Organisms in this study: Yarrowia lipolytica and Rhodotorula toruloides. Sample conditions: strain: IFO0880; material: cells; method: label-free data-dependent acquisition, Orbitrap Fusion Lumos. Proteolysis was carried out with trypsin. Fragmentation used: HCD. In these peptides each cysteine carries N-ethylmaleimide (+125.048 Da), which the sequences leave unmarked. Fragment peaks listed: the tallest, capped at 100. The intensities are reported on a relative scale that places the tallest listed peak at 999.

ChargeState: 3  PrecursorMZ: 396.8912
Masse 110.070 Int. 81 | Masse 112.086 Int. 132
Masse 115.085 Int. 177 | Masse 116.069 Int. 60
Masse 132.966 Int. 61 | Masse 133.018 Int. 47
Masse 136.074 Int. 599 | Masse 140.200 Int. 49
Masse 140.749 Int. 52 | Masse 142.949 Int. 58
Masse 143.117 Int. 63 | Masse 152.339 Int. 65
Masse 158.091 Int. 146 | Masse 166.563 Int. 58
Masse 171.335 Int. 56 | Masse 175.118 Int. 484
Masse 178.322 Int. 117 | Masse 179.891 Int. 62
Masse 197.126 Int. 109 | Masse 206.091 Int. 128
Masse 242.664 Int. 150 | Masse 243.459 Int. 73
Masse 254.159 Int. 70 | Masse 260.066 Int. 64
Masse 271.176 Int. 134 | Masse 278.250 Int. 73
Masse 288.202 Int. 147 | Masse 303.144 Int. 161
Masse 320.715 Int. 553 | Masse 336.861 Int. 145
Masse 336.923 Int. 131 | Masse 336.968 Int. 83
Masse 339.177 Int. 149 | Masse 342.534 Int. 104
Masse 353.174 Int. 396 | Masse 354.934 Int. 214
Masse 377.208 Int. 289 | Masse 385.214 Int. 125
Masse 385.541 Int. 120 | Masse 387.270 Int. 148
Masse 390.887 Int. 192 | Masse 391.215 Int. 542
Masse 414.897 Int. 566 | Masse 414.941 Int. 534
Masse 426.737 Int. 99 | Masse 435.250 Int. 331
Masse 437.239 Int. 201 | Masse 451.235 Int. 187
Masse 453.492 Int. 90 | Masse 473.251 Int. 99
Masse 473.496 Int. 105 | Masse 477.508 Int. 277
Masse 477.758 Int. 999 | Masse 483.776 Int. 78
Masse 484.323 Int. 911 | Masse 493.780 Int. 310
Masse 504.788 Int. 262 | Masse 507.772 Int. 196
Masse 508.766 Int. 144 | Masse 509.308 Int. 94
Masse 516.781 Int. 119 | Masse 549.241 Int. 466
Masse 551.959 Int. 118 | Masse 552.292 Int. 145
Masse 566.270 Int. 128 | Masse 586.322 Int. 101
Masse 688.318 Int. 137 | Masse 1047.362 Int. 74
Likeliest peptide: YRNDRPVLR
Confidence: secure
Chemical formula: C51H85N19O14
Mass error: -0.5 ppm
Matched intensity: 50%
Backbone bonds with an ion: 7 of 8
Neutral mass: 1187.652 Da
Order not fixed by the main ion series: N3-D4
Peak assignments: y4+ 484.323; imm(Y) 136.074; y5++ 320.715; prec-NH3+++ 391.215; y1+ 175.118; b4+ 549.241; b5++ 353.174; y7++ 435.250; y8-NH3++ 504.788; b8++ 507.772; prec-H2O+++ 390.887; b7++ 451.235; b2-NH3+ 303.144; y4++ 242.664; y3+ 387.270; y2+ 288.202; y1-NH3+ 158.091; b5-NH3+ 688.318; y2-NH3+ 271.176; imm(R-NH3) 112.086; internal PV 197.126; y8+++ 342.534; y7-NH3++ 426.737; internal RP 254.159